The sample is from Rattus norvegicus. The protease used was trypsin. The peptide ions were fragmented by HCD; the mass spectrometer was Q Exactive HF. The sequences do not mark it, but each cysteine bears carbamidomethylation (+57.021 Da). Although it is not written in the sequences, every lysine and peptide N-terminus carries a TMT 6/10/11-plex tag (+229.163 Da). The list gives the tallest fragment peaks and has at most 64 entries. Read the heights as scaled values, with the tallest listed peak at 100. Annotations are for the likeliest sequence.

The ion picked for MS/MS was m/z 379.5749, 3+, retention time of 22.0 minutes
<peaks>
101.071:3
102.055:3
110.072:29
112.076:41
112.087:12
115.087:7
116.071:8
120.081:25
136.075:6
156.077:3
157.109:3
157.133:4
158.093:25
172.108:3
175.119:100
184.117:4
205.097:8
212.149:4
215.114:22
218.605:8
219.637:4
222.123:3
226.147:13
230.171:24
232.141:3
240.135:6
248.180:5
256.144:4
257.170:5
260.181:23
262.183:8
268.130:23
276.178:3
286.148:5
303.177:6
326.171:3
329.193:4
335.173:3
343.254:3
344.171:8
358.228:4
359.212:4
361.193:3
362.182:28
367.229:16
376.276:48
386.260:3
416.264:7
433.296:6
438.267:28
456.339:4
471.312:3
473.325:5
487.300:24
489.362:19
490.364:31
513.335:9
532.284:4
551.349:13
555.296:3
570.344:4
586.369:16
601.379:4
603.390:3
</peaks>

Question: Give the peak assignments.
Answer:
| m/z | ion |
|---|---|
| 175.119 | y1 |
| 110.072 | Imm-H |
| 438.267 | b2 |
| 158.093 | y1-NH3 |
| 230.171 | tag ion |
| 487.300 | y4 |
| 367.229 | b1 |
| 586.369 | y5 |
| 551.349 | b3 |
| 112.087 | Imm-R-NH3 |
| 416.264 | y3 |
| 303.177 | y2 |
| 286.148 | y2-NH3 |
| 184.117 | b1++ |
| 219.637 | b2++ |
| 101.071 | Imm-Q |
| 276.178 | b3++ |
| 157.109 | y1-H2O |

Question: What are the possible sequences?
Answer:
#1 HALVALQR (0.99)